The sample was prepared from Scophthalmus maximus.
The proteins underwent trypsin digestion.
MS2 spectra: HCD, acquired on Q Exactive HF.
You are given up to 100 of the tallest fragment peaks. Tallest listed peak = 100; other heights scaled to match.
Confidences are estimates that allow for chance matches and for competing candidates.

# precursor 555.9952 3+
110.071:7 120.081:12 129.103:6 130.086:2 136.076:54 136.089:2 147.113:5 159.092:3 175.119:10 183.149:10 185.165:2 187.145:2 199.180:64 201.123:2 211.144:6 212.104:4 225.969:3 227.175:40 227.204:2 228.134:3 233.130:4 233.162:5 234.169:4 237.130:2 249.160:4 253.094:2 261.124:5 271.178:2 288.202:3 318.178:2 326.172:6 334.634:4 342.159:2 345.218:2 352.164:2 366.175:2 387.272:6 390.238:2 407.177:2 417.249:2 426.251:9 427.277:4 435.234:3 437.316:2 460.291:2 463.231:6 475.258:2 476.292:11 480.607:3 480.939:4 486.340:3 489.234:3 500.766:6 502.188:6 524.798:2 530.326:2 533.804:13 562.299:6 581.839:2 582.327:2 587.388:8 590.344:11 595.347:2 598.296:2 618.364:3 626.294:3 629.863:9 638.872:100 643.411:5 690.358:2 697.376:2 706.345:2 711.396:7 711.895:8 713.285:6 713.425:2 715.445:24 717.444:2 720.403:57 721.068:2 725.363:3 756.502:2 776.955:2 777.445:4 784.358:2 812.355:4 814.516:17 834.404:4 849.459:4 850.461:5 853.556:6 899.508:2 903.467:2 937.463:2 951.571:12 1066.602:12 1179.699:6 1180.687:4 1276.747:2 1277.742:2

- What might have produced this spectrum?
  LLYPLDHVQTVVIR (very high)

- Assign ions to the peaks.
  638.872 (y11++), 199.180 (a2), 720.403 (y12++), 136.076 (Imm-Y), 227.175 (b2), 715.445 (y6), 814.516 (y7), 533.804 (y9++), 1066.602 (y9), 951.571 (y8), 590.344 (y10++), 476.292 (y8++), 175.119 (y1), 183.149 (internal-PL-CO), 426.251 (y11+++), 629.863 (y11-H2O++), 587.388 (y5), 711.895 (y12-NH3++), 711.396 (y12-H2O++), 110.071 (Imm-H), 326.172 (internal-PLD), 463.231 (internal-PLDH), 211.144 (internal-PL), 562.299 (internal-PLDHV), 387.272 (y3), 261.124 (internal-YP), 233.130 (internal-YP-CO), 480.939 (y12+++ 13C), 489.234 (internal-YPLD), 480.607 (y12+++), 288.202 (y2), 228.134 (internal-VQ), 486.340 (y4), 253.094 (internal-DH), 201.123 (internal-TV), 690.358 (internal-PLDHVQ), 271.178 (y2-NH3), 366.175 (internal-LDH), 352.164 (internal-DHV), 1277.742 (y11 13C), 1276.747 (y11), 524.798 (y9-H2O++), 390.238 (b3)